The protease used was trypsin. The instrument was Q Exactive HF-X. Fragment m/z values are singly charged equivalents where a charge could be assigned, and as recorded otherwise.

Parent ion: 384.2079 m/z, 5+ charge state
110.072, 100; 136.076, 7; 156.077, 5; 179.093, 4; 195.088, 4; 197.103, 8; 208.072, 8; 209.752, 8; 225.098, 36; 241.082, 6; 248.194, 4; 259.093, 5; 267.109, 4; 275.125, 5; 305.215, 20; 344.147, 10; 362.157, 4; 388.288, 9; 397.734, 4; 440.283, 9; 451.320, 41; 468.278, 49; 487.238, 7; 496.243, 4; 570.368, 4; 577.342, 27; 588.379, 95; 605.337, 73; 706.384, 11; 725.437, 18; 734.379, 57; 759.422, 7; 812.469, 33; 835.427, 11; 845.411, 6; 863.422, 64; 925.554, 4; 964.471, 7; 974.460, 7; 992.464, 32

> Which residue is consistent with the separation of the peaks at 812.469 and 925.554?
With a residue mass of 113.084, leucine or isoleucine (L/I) matches the gap of 113.085.

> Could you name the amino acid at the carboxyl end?
Residue: lysine (K).

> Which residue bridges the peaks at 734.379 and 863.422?
Gap: 129.043 | Match: glutamate (E) | Residue mass: 129.043

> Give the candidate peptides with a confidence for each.
[+304.2071]-YHEEEISHHK[+304.2071] (99%)

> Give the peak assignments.
110.072 = H immonium; 136.076 = Y immonium; 197.103 = int(SH-CO); 225.098 = int(SH); 241.082 = int(EE-H2O); 259.093 = int(EE); 267.109 = int(HE); 275.125 = int(HH); 305.215 = intact tag; 344.147 = int(SHH-H2O); 362.157 = int(SHH); 397.734 = y4-H2O^2+; 440.283 = a1; 451.320 = y1; 468.278 = b1; 570.368 = y2-H2O; 577.342 = a2; 588.379 = y2; 605.337 = b2; 706.384 = a3; 725.437 = y3; 734.379 = b3; 812.469 = y4; 835.427 = a4; 845.411 = b4-H2O; 863.422 = b4; 925.554 = y5; 964.471 = a5; 974.460 = b5-H2O; 992.464 = b5

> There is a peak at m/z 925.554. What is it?
The annotation at m/z 925.554 is y5, which stands for the last 5 residues (ISHHK), charge 1+.

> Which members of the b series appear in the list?
b1, b2, b3, b4 and b5.

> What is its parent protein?
ATPase inhibitor, mitochondrial (ATP5IF1, A0A9F2WHK7), residues 82 to 91.